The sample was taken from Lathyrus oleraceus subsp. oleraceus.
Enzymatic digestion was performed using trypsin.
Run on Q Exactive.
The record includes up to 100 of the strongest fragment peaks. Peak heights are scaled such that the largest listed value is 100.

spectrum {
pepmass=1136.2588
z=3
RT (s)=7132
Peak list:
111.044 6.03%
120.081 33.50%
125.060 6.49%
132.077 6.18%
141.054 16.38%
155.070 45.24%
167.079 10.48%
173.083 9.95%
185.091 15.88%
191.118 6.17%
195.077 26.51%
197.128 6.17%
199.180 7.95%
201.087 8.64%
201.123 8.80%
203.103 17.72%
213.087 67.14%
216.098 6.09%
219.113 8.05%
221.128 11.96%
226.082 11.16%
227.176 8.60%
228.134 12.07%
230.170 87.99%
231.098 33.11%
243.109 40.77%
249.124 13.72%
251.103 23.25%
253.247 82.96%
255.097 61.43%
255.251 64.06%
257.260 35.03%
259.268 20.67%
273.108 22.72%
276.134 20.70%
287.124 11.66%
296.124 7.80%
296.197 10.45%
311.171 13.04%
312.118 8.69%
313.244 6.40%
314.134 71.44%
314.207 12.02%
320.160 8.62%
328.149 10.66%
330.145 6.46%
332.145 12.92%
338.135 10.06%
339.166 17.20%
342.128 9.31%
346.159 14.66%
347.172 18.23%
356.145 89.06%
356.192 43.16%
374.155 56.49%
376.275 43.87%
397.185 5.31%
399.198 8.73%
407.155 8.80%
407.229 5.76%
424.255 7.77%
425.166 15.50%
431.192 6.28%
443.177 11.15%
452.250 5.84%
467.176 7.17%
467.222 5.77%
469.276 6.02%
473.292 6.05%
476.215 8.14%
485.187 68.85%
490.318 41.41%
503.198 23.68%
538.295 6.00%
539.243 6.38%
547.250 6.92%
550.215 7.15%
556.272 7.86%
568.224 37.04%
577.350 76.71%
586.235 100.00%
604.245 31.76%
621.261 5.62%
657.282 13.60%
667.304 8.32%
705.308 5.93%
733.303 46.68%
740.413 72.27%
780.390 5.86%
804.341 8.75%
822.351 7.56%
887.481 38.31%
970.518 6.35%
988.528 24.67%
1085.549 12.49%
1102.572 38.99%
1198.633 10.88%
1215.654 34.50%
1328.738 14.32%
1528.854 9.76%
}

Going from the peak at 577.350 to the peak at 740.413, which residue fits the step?
Observed 163.063, residue mass 163.063, matched to tyrosine (Y).

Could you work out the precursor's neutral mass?
3405.755 Da, calculated as (m/z − 1.00728) × 3.

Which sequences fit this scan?
[Acetyl]-TETETFAFQAEINQLLSLIINTFYSNK[TMT6plex]
Assignment confidence: firm, 99%

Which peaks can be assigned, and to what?
F immonium at 120.081, internal-FA-CO at 191.118, internal-LL-CO at 199.180, internal-AE at 201.087, internal-LS at 201.123, internal-ET-CO at 203.103, internal-ET-H2O at 213.087, internal-NT at 216.098, internal-FA at 219.113, internal-TF-CO at 221.128, internal-LL at 227.176, internal-IN at 228.134, cleaved tag at 230.170, internal-ET at 231.098, internal-NQ at 243.109, internal-TF at 249.124, internal-YS at 251.103, b2-H2O at 255.097, b2 at 273.108, internal-FQ at 276.134, internal-LLS-H2O at 296.197, internal-TET-H2O at 314.134, internal-LLS at 314.207, internal-TFA at 320.160, internal-TET at 332.145, a3 at 346.159, internal-AFQ at 347.172, b3-H2O at 356.145, internal-INQ at 356.192, b3 at 374.155, y1 at 376.275, internal-INQL at 469.276, y2-NH3 at 473.292, internal-FQAE at 476.215, b4-H2O at 485.187, y2 at 490.318, b4 at 503.198, y3 at 577.350, b5-H2O at 586.235, b5 at 604.245, b6-H2O at 733.303, y4 at 740.413, b7-H2O at 804.341, b7 at 822.351, y5 at 887.481, y6-H2O at 970.518, y6 at 988.528, y7-NH3 at 1085.549, y7 at 1102.572, y8-NH3 at 1198.633, y8 at 1215.654, y9 at 1328.738, y11 at 1528.854

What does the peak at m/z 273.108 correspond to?
The peak at m/z 273.108 is b2: the first 2 residues (TE), charge 1+.

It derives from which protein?
Histidine kinase/HSP90-like ATPase domain-containing protein (KIW84_054678, A0A9D5AIS4, Pisum sativum), residues 2 to 28.

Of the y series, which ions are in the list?
y1, y2, y3, y4, y5, y6, y7, y8, y9 and y11.

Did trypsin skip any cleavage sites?
Missed cleavages: none.